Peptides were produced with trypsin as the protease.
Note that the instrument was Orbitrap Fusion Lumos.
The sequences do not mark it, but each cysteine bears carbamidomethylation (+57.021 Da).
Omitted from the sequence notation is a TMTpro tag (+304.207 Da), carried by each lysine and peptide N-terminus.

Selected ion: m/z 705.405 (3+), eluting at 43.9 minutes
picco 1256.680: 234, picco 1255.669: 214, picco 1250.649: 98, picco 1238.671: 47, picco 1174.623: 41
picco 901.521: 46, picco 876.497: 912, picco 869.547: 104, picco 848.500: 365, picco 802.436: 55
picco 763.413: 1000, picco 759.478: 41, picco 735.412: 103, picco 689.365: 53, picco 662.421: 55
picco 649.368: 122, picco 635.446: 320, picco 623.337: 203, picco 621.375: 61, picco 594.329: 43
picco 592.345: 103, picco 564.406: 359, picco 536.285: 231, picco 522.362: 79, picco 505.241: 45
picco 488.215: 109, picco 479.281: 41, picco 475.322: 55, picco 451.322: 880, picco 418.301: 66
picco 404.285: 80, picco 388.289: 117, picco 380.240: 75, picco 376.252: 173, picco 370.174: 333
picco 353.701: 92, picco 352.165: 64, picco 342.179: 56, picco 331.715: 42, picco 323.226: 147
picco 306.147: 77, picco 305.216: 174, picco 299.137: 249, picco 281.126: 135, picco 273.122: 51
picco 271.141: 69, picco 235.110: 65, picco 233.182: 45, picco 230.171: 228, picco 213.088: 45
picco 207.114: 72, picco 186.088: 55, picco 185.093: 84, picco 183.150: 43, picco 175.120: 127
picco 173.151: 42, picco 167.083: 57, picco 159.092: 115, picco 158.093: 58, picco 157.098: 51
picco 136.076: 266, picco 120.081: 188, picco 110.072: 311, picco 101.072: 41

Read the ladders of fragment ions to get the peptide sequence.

The 3+ precursor at m/z 705.405 corresponds to a neutral mass of 2113.193 Da.

The y ladder begins at 19.018 (water plus a proton) and is read from the C-terminus:
y1 451.322: +432.304 = K(+304.21)
y2 564.406: +113.084 = L/I
y3 635.446: +71.040 = A
y5 869.547: +234.101 = a gap that fits A + Y, or F + S, or H + P (order open)
Step from the final y ion to the whole peptide (MH+): 1244.65 = an unresolved gap

b-ion series, N-terminus onward, starting at 1.007 (a proton):
b1 376.252: +375.245 = A with the terminal +304.21
b2 536.285: +160.033 = C(+57.02)
b3 649.368: +113.083 = L/I
b 763.413: +114.045 = tentatively N, or G + G
b 876.497: +113.084 = L/I
b 1174.623: +298.126 = an unresolved gap

Across the two ladders, b 1174.623 to the complement of y 869.547: 71.04 = A

Combined: ACL<114.045>L<298.126>A<234.101>ALK. These steps give only the mass of each gap. Each L may be isoleucine.

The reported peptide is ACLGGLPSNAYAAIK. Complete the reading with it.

GG accounts for the 114.045 gap (calc. 114.043).
PSN accounts for the 298.126 gap (calc. 298.128).
YA accounts for the 234.101 gap (calc. 234.100).
Total: 2113.185 Da calculated, 2113.193 Da from the precursor.

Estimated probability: 99%
Fragment ions: 451.322 -> y1; 564.406 -> y2; 635.446 -> y3; 869.547 -> y5; 376.252 -> b1; 536.285 -> b2; 649.368 -> b3; 763.413 -> b5; 876.497 -> b6; 1174.623 -> b9; 621.375 -> a3; 848.500 -> a6; 157.098 -> PS-CO internal; 158.093 -> NA-CO internal; 167.083 -> PS-H2O internal; 185.093 -> PS internal; 186.088 -> NA internal; 207.114 -> AY-CO internal; 235.110 -> AY internal; 273.122 -> SNA internal; 281.126 -> PSN-H2O internal; 299.137 -> PSN internal; 306.147 -> AYA internal; 370.174 -> PSNA internal; 136.076 -> immonium Y; 305.216 -> whole tag